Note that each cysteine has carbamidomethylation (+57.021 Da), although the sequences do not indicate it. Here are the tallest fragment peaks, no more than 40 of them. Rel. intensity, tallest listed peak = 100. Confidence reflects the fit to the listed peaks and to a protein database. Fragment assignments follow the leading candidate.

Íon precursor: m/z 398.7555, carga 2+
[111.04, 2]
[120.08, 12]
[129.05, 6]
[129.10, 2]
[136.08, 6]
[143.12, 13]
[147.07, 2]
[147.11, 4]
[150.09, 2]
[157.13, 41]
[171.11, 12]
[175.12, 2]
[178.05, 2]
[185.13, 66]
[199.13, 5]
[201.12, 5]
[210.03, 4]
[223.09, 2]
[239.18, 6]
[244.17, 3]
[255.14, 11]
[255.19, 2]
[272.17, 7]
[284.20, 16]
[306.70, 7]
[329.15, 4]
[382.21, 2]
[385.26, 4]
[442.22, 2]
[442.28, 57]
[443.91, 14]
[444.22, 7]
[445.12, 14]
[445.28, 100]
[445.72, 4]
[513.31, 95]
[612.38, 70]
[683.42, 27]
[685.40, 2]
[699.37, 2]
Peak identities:
143.12 internal AV-28
157.13 a2
171.11 internal AV
175.12 y1
185.13 b2
255.14 y2-17
272.17 y2
284.20 b3
306.70 y6^2
385.26 y3
442.28 y4
513.31 y5
612.38 y6
683.42 y7
Call: LAVAGLPR
Chance of being right: 99%
Chemical formula: C36H65N11O9; Calculated monoisotopic mass: 795.4967 Da; Mass error: -0.3 ppm; Intensity explained: 67%; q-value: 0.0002; Protein match: Neogenin (Neo1, P97603); Position in protein: 115-122

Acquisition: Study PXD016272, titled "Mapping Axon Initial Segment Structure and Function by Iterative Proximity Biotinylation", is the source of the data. This one is from Rattus norvegicus. Biotin-treated DIV14 neurons expressing BirA* fusions; streptavidin bead capture, on-bead reduction, alkylation and trypsin digestion, C18 ZipTip cleanup; nanoLC on 15-cm EasySpray C18, 90-min gradient, Q Exactive Plus data-dependent top-10 HCD, spectral counting. Experimental condition: strain: Sprague-Dawley; material: primary hippocampal neurons; extract: streptavidin pull-down of biotinylated proteins. Enzyme used for proteolysis: trypsin. The technique used to fragment the peptides was HCD.